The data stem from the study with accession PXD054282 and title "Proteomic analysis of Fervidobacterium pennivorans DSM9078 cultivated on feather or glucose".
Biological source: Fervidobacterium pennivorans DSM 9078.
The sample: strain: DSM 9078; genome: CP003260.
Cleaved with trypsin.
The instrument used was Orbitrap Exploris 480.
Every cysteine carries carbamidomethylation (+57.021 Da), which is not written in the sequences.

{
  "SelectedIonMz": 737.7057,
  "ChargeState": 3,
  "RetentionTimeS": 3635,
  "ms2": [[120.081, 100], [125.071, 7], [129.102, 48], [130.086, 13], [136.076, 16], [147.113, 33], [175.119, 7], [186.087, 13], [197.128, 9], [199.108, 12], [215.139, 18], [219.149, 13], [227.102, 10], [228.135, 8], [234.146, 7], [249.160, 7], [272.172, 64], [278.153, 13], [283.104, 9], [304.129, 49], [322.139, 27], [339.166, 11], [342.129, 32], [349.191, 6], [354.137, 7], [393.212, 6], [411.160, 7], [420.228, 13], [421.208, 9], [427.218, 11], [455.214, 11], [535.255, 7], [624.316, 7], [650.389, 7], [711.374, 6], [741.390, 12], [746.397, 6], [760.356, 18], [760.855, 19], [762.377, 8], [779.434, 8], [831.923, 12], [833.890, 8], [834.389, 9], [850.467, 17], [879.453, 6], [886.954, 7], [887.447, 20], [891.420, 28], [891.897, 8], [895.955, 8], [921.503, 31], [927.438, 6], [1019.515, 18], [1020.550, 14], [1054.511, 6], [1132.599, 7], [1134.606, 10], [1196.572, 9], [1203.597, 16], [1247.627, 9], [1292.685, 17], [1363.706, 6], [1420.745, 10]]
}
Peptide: SSFVQGNAGAGTNVAAEFEKVK
Conf.: confident
Mods: none
Chemical formula: C96H151N27O33
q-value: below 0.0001
From protein: CRISPR system Cms protein Csm2 (Ferpe_1553, H9UDM7)
Position in protein: 3-24
Protein's organism: Fervidobacterium pennivorans
Cleavage: one end was not made by the enzyme
Fragment matches: 120.081 imm(F); 304.129 b3-H2O; 129.102 y1-H2O; 147.113 y1; 921.503 y8; 322.139 b3; 887.447 y18-NH3++; 850.467 y7; 1292.685 y12; 186.087 internal QG; 130.086 y1-NH3; 831.923 y17++; 1134.606 y10; 1420.745 y14; 421.208 b4; 779.434 y6; 228.135 internal VQ; 895.955 y18++; 886.954 y18-H2O++; 650.389 y5; 393.212 a4; 746.397 y15++